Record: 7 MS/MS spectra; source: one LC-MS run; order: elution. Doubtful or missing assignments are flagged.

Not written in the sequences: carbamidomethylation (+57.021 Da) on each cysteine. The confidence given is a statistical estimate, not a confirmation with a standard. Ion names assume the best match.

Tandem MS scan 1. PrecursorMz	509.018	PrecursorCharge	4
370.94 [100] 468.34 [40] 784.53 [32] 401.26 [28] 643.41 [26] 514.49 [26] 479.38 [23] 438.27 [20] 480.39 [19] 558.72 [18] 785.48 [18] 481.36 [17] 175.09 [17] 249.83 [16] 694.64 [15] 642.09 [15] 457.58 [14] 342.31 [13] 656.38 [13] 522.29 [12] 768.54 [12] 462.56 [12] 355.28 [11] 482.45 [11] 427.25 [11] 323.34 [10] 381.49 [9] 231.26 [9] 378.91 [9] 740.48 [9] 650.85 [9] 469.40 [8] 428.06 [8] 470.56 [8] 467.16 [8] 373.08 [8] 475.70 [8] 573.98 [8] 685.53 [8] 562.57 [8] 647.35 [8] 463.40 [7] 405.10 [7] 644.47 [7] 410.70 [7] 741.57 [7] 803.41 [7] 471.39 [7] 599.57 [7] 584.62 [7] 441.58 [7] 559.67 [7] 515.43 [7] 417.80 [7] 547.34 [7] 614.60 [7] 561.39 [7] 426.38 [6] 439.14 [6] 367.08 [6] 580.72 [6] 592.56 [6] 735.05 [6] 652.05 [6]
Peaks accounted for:
- 175.09: y1
- 249.83: y4^2
- 323.34: y5^2
- 355.28: b3
- 401.26: y3
- 468.34: b4
- 469.40: b4 M+1
- 514.49: b9-H2O^2
- 547.34: b5-H2O
- 642.09: b12-H2O^2
- 650.85: b12^2
- 694.64: b13^2
- 803.41: y7
First choice: RPTLPTNKHPSASM[Oxidation]PPER selected as M+1 [highly likely]

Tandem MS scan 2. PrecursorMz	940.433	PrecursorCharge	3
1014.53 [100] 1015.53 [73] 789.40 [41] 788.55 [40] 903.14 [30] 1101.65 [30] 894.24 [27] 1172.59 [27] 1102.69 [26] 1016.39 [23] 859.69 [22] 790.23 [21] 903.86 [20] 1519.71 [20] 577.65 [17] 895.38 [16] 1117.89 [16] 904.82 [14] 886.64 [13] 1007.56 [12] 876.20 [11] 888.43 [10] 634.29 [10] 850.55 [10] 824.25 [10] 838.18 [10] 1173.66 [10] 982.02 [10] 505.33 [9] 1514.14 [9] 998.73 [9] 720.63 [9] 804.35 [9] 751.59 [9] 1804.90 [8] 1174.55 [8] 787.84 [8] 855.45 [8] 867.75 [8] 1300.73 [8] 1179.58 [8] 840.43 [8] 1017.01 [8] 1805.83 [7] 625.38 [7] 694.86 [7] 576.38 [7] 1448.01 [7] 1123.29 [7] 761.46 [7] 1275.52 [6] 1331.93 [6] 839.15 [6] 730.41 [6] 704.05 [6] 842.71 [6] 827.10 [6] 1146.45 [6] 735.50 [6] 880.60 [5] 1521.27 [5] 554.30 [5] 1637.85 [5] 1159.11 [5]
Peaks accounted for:
- 576.38: y6
- 751.59: b13-H2O^2
- 761.46: a6
- 788.55: y8
- 789.40: b6
- 790.23: b6 M+1
- 824.25: b14^2
- 894.24: y18^2 or b16-H2O^2
- 903.86: b16^2
- 1014.53: y10
- 1015.53: y10 M+1
- 1101.65: y11
- 1102.69: y11 M+1
- 1172.59: y12
- 1173.66: y12 M+1
- 1179.58: b22^2
- 1275.52: y24^2
- 1300.73: y13
- 1519.71: b13
First choice: LRYQN[Deamidated]LENDEDGAQASPEPDGGVSTR [about even] or LRYQ[Deamidated]NLENDEDGAQASPEPDGGVSTR [less likely] or LRYQNLENDEDGAQASPEPDGGVSTR selected as M+1 [less likely] or LRYQNLEN[Deamidated]DEDGAQASPEPDGGVSTR [less likely]
Either deamidation, or the instrument picked a heavier isotope.

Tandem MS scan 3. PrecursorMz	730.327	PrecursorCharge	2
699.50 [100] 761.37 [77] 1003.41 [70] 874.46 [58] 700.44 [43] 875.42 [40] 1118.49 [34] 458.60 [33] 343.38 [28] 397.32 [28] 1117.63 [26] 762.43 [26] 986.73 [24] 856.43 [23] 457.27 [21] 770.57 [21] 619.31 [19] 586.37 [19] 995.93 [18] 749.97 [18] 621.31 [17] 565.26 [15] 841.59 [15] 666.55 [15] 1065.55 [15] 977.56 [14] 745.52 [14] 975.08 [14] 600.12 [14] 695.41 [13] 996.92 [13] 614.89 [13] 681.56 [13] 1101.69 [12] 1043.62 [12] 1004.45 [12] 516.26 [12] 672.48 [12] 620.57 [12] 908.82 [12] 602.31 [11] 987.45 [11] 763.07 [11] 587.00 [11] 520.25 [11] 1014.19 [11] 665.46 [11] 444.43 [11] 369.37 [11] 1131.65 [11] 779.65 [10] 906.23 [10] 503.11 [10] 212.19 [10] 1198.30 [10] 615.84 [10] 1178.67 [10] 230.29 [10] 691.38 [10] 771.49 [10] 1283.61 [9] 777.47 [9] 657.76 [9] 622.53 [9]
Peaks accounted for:
- 343.38: y3
- 457.27: y4
- 586.37: y5
- 602.31: b6-NH3
- 619.31: b6
- 699.50: y6
- 700.44: y6 M+1
- 761.37: b8
- 762.43: b8 M+1
- 770.57: y7
- 771.49: y7 M+1
- 841.59: y8
- 856.43: b9-H2O
- 874.46: b9
- 875.42: b9 M+1
- 1003.41: b10
- 1004.45: b10 M+1
- 1117.63: b11
First choice: ESCGGQAAIENPNL [highly likely]

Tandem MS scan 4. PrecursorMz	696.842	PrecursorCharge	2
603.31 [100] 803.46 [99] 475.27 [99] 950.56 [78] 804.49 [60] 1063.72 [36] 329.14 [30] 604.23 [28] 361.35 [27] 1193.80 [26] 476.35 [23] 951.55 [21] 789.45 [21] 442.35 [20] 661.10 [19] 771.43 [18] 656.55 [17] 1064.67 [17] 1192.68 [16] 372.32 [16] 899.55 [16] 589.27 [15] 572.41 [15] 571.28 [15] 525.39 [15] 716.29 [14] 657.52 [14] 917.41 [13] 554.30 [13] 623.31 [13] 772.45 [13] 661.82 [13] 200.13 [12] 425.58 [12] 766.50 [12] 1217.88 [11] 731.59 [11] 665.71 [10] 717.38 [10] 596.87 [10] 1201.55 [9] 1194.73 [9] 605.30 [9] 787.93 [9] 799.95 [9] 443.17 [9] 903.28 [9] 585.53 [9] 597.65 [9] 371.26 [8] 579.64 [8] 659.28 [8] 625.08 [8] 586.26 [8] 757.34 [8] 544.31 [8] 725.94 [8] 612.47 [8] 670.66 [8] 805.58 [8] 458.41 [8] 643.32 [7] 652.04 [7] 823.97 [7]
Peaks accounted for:
- 200.13: b2
- 329.14: b3
- 361.35: y2
- 442.35: b4
- 458.41: y3-NH3
- 475.27: y3
- 476.35: y3 M+1
- 571.28: b5-H2O
- 589.27: b5
- 596.87: y9^2
- 603.31: y4
- 604.23: y4 M+1
- 652.04: y10-H2O^2
- 659.28: b6-NH3
- 661.10: y10^2
- 771.43: b7-H2O
- 789.45: b7
- 803.46: y6
- 804.49: y6 M+1
- 899.55: b8-H2O
- 917.41: b8
- 950.56: y7
- 951.55: y7 M+1
- 1063.72: y8
- 1064.67: y8 M+1
- 1192.68: y9
First choice: AQELM[Oxidation]SLQNWR selected as M+1 [almost certain]

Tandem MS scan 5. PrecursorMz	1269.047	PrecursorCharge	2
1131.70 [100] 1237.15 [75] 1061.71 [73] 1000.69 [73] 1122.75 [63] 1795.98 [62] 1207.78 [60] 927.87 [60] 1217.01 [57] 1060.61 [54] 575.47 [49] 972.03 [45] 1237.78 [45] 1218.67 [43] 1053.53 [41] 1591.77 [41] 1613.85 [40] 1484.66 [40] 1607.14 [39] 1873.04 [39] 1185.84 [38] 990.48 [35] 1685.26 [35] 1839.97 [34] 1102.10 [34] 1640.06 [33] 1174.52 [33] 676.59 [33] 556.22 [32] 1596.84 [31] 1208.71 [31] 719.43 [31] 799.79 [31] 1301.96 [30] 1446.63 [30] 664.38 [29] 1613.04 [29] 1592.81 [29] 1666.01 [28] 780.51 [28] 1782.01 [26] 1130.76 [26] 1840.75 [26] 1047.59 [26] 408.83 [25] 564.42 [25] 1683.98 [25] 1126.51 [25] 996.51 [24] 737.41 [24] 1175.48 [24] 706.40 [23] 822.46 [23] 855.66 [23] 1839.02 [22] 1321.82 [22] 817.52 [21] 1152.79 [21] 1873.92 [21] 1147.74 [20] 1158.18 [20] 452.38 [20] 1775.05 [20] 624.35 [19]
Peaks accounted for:
- 817.52: y8
- 1053.53: b10
- 1060.61: y10
- 1207.78: y11
- 1208.71: y11 M+1
- 1591.77: b14
- 1592.81: b14 M+1
- 1613.04: y14
- 1666.01: y15-H2O
- 1683.98: y15
- 1839.02: b16-H2O
First choice: M[Oxidation]GAPEYGMAEYLFDKHTLGSSES selected as M+1 [about even] or MGAPEYGM[Oxidation]AEYLFDKHTLGSSES selected as M+1 [less likely]
Too few site-determining ions to place the modification firmly.

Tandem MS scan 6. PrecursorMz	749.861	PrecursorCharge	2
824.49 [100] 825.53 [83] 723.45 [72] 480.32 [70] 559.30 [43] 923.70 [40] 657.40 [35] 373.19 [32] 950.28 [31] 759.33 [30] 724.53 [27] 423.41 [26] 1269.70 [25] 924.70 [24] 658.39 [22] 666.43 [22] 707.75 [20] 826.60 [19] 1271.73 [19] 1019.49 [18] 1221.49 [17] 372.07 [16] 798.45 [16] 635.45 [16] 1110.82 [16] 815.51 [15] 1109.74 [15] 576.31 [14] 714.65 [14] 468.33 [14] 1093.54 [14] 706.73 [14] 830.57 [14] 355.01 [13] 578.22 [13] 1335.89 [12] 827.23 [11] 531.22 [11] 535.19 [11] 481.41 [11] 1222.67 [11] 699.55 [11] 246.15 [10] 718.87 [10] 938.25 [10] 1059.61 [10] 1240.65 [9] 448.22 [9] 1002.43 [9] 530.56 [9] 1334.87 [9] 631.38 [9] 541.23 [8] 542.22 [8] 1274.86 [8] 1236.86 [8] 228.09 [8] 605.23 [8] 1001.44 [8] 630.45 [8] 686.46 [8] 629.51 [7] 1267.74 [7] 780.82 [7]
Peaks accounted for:
- 373.19: b3-NH3
- 423.41: y3
- 480.32: y4
- 481.41: y4 M+1
- 559.30: b4-NH3
- 576.31: b4
- 635.45: y10^2
- 657.40: b5-H2O
- 666.43: y5
- 723.45: y6
- 724.53: y6 M+1
- 759.33: b6-NH3
- 815.51: b7-H2O
- 824.49: y7
- 923.70: y8
- 924.70: y8 M+1
- 1001.44: b8-H2O
- 1002.43: b8-NH3
- 1019.49: b8
- 1109.74: y9
- 1221.49: b10-H2O
- 1222.67: b10-H2O M+1
- 1269.70: y10
First choice: QTCWVTGWGYLK [almost certain]

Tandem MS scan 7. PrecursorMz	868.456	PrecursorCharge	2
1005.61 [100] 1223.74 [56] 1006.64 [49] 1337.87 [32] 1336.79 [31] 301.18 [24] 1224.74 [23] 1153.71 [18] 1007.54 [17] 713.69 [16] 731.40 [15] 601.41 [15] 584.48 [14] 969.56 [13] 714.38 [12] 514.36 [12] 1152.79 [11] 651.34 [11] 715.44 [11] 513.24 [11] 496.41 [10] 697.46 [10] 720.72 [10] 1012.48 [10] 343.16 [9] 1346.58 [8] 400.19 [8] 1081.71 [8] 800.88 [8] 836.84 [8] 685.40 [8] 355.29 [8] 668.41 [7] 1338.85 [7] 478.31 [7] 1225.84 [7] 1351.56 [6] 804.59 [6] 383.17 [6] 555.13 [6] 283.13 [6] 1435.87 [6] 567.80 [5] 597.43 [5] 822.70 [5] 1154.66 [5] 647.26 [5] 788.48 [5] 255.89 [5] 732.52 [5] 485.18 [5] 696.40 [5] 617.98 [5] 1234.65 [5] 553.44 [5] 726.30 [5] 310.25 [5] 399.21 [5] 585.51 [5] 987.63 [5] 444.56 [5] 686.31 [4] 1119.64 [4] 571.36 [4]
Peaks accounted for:
- 283.13: b3-H2O
- 301.18: b3
- 383.17: b4-NH3
- 400.19: b4
- 496.41: b5-NH3
- 513.24: b5
- 584.48: b6
- 585.51: b6 M+1
- 714.38: b7-NH3
- 731.40: b7
- 732.52: b7 M+1
- 804.59: y7-NH3
- 987.63: y9-H2O
- 1005.61: y9
- 1006.64: y9 M+1
- 1152.79: y10
- 1223.74: y11
- 1224.74: y11 M+1
- 1336.79: y12
- 1337.87: y12 M+1
- 1435.87: y13
First choice: NN[Deamidated]AVIAM[Oxidation]PSTYLGLVR [more likely than not] or N[Deamidated]NAVIAM[Oxidation]PSTYLGLVR [less likely]
Too few site-determining ions to place the modification firmly.

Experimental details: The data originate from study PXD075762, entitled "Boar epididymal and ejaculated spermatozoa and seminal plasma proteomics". The sample was sourced from Sus scrofa domesticus. The study characterises the proteomes of boar epididymal spermatozoa, ejaculated spermatozoa and seminal plasma to identify seminal plasma proteins bound to ejaculated sperm. Pooled samples from several boars were separated by SDS-PAGE into 20 gel bands each, and each band was analysed by nanoLC-MS/MS, in technical triplicate for the sperm samples. Digested with trypsin. For these measurements the instrument was LTQ Orbitrap Velos and fragmentation was done by CID. Fragment m/z values are accurate only to about 0.5.